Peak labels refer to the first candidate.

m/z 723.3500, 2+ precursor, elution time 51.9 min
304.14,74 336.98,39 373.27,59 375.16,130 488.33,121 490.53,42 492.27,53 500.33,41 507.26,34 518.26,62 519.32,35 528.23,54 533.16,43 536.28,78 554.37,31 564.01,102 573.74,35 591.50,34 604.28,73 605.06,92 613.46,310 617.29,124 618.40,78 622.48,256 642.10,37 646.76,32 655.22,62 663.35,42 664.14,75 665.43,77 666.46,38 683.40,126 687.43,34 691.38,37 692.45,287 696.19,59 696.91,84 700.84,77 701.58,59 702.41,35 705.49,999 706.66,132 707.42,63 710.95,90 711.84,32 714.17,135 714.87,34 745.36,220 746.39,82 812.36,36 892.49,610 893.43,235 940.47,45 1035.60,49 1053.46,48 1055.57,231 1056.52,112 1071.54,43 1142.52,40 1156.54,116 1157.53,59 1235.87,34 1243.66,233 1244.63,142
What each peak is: 304.14 is y2 | 375.16 is y3 | 488.33 is y4 | 617.29 is y5 | 745.36 is y6 | 892.49 is y7 | 1055.57 is y8 | 528.23 is y8++ | 1156.54 is y9 | 1243.66 is y10 | 622.48 is y10++ | 554.37 is b5 | 1071.54 is b9 | 1142.52 is b10 | 613.46 is y10-H2O++ | 536.28 is b5-H2O | 683.40 is b6-H2O | 812.36 is b7-NH3 | 940.47 is b8-H2O | 1053.46 is b9-H2O | 714.17 is parent-H2O++ | 746.39 is y6 isotope | 893.43 is y7 isotope | 1056.52 is y8 isotope | 1157.53 is y9 isotope | 1244.63 is y10 isotope
Leading candidate: TTSTYFQELAER
Chance of being right: 99%
Could also be: none close
Mods: none
Formula: C63H96N16O23
Monoisotopic mass: 1444.6834 Da
Precursor error: +1.4 ppm
Source protein: 4-hydroxy-3-methylbut-2-en-1-yl diphosphate synthase (flavodoxin) (ispG, A0A7W7ZI32)

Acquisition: The sample material stems from Granulicella sp. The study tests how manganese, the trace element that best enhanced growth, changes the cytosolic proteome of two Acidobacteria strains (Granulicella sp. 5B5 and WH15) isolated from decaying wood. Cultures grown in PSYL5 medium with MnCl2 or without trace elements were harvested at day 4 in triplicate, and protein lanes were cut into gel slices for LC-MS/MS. Sample conditions: strain: 5B5; genome: CP046444; material: cells (cytosolic protein extract); time: day 4 of growth; medium: PSYL5 medium. The proteins had been digested by trypsin. Run on LTQ Orbitrap Velos, fragmented with CID. Fragments were measured at unit resolution, so match them within 0.5 m/z.